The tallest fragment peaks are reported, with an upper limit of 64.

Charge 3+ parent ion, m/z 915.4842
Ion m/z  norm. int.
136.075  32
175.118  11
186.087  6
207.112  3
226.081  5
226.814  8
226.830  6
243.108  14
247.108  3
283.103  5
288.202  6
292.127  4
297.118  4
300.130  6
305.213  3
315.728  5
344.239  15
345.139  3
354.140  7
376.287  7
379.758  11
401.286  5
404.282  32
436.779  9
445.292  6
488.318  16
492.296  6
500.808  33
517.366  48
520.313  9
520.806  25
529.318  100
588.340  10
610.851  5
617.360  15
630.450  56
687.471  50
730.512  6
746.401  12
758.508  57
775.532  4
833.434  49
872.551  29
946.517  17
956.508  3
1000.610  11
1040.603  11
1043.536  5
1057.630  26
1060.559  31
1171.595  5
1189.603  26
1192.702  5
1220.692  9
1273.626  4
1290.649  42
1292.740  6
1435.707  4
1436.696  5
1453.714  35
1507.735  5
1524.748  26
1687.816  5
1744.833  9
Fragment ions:
m/z 175.118: y1 +R
m/z 288.202: y2 +L
m/z 401.286: y3 +L
m/z 488.318: y4 +S
m/z 617.360: y5 +E
m/z 746.401: y6 +E
m/z 833.434: y7 +S
m/z 946.517: y8 +L
m/z 1060.559: y9 +N
m/z 1189.603: y10 +E
m/z 1290.649: y11 +T
m/z 1453.714: y12 +Y
m/z 1524.748: y13 +A
m/z 1687.816: y14 +Y
m/z 1744.833: y15 +G
m/z 404.282: b1 +[+304.2071]-V
m/z 517.366: b2 +I
m/z 630.450: b3 +L
m/z 687.471: b4 +G
m/z 758.508: b5 +A
m/z 872.551: b6 +N
m/z 1000.610: b7 +Q
m/z 1057.630: b8 +G
m/z 1220.692: b9 +Y
m/z 1043.536: y9-NH3
m/z 1171.595: y10-H2O
m/z 1273.626: y11-NH3
m/z 1435.707: y12-H2O
m/z 1436.696: y12-NH3
m/z 1507.735: y13-NH3
m/z 1040.603: b8-NH3
m/z 376.287: a1
m/z 730.512: a5
m/z 1192.702: a9
m/z 186.087: int. AN
m/z 243.108: int. NQ
m/z 292.127: int. GYA
m/z 300.130: int. NQG
m/z 345.139: int. TEN
m/z 136.075: Y immonium
m/z 305.213: intact tag
Candidate peptides:
  [+304.2071]-VILGANQGYAYTENLSEESLLR (99%)
Elemental formula: C115[13C]7H195N29[15N]2O40
Intensity explained: 72%
Cleavages seen: 21 of 21
Protein: Putative inactivated Zn-dependent peptidase, PMBA ortholog (pmbA, Q6MPA0)

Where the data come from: The analysed material came from Bdellovibrio bacteriovorus HD100. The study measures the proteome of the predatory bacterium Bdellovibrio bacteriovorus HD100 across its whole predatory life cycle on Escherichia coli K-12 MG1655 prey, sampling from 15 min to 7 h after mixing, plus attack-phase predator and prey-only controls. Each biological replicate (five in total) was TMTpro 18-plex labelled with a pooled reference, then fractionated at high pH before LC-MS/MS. Recorded for this sample: strain: HD100 and K-12 MG1655; material: cell pellet; genotype: wild type; medium: Ca/HEPES buffer. Proteins were cut into peptides with trypsin. For these measurements the instrument was Orbitrap Fusion Lumos.